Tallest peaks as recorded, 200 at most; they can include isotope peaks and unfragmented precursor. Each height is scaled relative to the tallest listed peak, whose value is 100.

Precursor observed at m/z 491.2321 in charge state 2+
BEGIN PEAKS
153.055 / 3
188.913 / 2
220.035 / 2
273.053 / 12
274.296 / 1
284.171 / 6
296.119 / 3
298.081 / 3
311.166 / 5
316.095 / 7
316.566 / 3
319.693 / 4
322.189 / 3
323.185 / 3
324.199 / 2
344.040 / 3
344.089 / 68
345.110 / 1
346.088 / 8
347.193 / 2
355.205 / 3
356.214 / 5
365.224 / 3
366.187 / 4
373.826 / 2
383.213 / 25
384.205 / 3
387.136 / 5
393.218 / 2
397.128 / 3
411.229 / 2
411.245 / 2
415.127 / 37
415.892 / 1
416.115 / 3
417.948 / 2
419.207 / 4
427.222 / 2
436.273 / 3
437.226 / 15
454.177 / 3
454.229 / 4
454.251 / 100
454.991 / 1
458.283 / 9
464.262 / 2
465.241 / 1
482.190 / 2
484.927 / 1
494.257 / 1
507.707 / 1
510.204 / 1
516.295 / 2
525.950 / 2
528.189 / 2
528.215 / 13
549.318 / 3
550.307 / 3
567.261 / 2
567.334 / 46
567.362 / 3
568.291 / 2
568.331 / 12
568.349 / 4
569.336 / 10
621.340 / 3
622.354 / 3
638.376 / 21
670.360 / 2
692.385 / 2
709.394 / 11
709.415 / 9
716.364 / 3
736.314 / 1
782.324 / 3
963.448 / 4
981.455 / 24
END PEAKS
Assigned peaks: y3 +HAR = 383.213, y4 +A = 454.251, y5 +L = 567.334, y5++ = 284.171, y6 +A = 638.376, y6++ = 319.693, y7 +A = 709.415, y7++ = 355.205, b2 +C[Pyro-carbamidomethyl]E = 273.053, b3 +A = 344.089, b4 +A = 415.127, b5 +L = 528.215, b7 +AH = 736.314, y3-NH3 = 366.187, y4-NH3 = 437.226, y5-NH3 = 550.307, y6-NH3 = 621.340, y7-NH3 = 692.385, b5-H2O = 510.204, a3 = 316.095, precursor = 981.455, int(LAH) = 322.189
Sequences that fit:
1. C[Pyro-carbamidomethyl]EAALAHAR	more likely than not
Observed mass: 980.450 Da

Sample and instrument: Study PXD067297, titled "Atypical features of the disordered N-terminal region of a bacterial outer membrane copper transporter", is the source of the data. The sample was taken from Caulobacter vibrioides NA1000. Experimental condition: strain: NA1000; medium: PYE. Proteins were subjected to digestion with trypsin. Instrument used: timsTOF Pro.